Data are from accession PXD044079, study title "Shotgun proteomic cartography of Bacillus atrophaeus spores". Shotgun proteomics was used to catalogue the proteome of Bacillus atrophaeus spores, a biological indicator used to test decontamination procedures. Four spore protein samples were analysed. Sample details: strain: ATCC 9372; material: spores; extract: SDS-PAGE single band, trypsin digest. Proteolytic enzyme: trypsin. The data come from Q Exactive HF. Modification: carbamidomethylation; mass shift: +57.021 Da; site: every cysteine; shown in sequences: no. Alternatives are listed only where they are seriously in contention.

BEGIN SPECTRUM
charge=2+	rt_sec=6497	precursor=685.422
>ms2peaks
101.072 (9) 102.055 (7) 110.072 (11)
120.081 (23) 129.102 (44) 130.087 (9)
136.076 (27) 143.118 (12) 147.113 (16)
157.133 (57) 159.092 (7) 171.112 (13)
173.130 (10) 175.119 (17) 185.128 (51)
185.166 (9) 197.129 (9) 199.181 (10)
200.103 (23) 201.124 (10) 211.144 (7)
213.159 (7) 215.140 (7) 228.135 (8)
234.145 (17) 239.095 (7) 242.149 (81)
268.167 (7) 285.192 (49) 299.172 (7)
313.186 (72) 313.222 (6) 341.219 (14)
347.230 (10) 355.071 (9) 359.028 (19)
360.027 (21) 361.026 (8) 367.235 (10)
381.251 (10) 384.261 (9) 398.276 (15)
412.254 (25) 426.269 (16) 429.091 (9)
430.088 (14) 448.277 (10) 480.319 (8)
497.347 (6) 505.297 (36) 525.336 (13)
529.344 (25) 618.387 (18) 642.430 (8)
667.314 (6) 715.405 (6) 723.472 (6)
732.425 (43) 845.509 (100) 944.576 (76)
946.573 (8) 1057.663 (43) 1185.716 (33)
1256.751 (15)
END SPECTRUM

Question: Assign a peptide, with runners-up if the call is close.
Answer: IAGALVLNIGTLSK
Match probability: 0.99
Runners-up: -

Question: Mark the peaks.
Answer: 129.102 [y1-H2O]; 130.087 [y1-NH3]; 143.118 [internal IG-CO]; 147.113 [y1]; 157.133 [a2]; 171.112 [internal IG]; 173.130 [internal LS-CO]; 185.128 [b2]; 185.166 [internal LV-CO]; 197.129 [internal TL-H2O]; 200.103 [internal AGA]; 201.124 [internal LS]; 213.159 [internal LV]; 215.140 [internal TL]; 228.135 [internal LN]; 234.145 [y2]; 242.149 [b3]; 285.192 [a4]; 313.186 [b4]; 341.219 [internal LNI]; 347.230 [y3]; 398.276 [a5]; 426.269 [b5]; 448.277 [y4]; 497.347 [a6]; 505.297 [y5]; 525.336 [b6]; 618.387 [y6]; 715.405 [y7-NH3]; 732.425 [y7]; 845.509 [y8]; 944.576 [y9]; 1057.663 [y10]; 1185.716 [y12]; 1256.751 [y13]